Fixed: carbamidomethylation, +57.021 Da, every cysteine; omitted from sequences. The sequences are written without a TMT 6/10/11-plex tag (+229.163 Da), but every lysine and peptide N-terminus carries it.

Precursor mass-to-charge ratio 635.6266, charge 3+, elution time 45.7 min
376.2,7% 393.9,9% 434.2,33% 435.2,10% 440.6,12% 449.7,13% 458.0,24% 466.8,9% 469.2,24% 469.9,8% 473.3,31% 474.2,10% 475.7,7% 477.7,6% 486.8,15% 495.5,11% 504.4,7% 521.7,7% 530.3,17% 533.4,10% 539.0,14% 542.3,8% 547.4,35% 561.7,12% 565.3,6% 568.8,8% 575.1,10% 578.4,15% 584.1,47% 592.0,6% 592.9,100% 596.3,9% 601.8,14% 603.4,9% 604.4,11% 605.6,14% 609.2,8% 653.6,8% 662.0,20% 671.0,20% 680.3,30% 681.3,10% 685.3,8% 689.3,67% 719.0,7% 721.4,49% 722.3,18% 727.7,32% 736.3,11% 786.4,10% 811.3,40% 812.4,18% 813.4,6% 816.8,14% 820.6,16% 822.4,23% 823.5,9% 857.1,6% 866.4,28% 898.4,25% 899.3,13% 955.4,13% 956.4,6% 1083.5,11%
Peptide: YGDDMSGQTSSLCVR (0.99)
Modified residues: only the fixed ones; Calculated mass: 1903.8607 Da; Backbone bonds with an ion: 11 of 14; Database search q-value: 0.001; Precursor neutral mass: 1903.858 Da
Peak labels: 434.2 = y3 | 435.2 = y3 isotope | 469.2 = b7-H2O++ | 475.7 = y8++ | 504.4 = y9++ | 533.4 = b8-H2O++ | 542.3 = b8++ | 547.4 = y4 | 565.3 = b3 | 592.9 = b9++ | 671.0 = y12++ or b11-H2O++ | 680.3 = b4 | 681.3 = b4 isotope | 721.4 = y6 | 722.3 = y6 isotope | 736.3 = b12++ | 811.3 = b5 | 812.4 = b5 isotope | 816.8 = b13++ | 822.4 = y7 | 823.5 = y7 isotope | 866.4 = b14++ | 898.4 = b6 | 899.3 = b6 isotope | 955.4 = b7 | 956.4 = b7 isotope | 1083.5 = b8

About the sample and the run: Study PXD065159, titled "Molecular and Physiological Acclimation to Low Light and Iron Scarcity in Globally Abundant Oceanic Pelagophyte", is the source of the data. Sample from Pelagomonas calceolata. Sample conditions: strain: CCMP1756; material: cells; medium: Aquil synthetic seawater; mixed conditions: iron replete, deplete and resupply at high and low light, day and night, plus pooled reference; fraction: 3. Digestion enzyme: trypsin. Measured on LTQ Orbitrap Velos (CID). MS2 resolution: low (0.5 m/z tolerance).